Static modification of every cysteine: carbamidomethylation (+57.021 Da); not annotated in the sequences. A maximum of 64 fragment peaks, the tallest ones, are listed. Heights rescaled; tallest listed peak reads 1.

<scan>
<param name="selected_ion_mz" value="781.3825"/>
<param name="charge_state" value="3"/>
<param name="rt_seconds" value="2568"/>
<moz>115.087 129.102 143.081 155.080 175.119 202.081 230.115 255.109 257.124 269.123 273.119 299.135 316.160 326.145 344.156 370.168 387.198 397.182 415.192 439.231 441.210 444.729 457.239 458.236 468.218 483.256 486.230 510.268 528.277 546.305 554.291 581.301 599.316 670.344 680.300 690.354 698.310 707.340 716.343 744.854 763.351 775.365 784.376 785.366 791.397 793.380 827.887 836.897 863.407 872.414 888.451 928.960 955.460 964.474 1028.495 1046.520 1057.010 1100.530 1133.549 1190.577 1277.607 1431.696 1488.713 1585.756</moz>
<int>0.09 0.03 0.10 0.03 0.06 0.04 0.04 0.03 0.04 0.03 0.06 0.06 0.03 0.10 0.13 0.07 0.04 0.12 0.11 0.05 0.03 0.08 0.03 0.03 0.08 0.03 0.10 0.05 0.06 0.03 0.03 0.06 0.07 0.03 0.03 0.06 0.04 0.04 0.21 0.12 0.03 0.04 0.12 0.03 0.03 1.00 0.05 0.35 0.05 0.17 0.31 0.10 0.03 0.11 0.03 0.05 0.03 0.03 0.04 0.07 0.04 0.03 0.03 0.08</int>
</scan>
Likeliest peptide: AASGGAALASPGPGSGSGTPTGSGGKER (confidence 0.99)
PTMs: none | Formula: C94H156N32O38 | Intensity explained: 87% | Bond coverage: 19 of 27 | Protein: Ras-interacting protein 1 (Rasip1, Q3U0S6) | Location: 284-311
Explained peaks: 175.12 y1, 690.35 y7, 791.40 y8, 888.45 y9, 444.73 y9(2+), 1046.52 y11, 1133.55 y12, 1190.58 y13, 1277.61 y14, 716.34 y16(2+), 1488.71 y17, 744.85 y17(2+), 1585.76 y18, 793.38 y18(2+), 836.90 y19(2+), 872.41 y20(2+), 928.96 y21(2+), 964.47 y22(2+), 1028.50 y24(2+), 1057.01 y25(2+), 1100.53 y26(2+), 143.08 b2, 230.12 b3, 344.16 b5, 415.19 b6, 486.23 b7, 599.32 b8, 670.34 b9, 387.20 y8-H2O(2+), 707.34 y16-H2O(2+), 784.38 y18-H2O(2+), 827.89 y19-H2O(2+), 863.41 y20-H2O(2+), 269.12 b4-H2O, 326.15 b5-H2O, 397.18 b6-H2O, 468.22 b7-H2O, 581.30 b8-H2O, 115.09 a2, 316.16 a5, 458.24 a7, 155.08 PG internal, 202.08 SGG internal, 257.12 GGAA internal, 273.12 ASGG internal, 299.14 GPGS internal

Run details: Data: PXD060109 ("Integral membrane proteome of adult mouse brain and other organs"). Biological source: Mus musculus. Sample details: genotype: wild type; material: lung; extract: integral membrane fraction (carbonate-extracted); time: adult. Proteolytic enzyme: trypsin.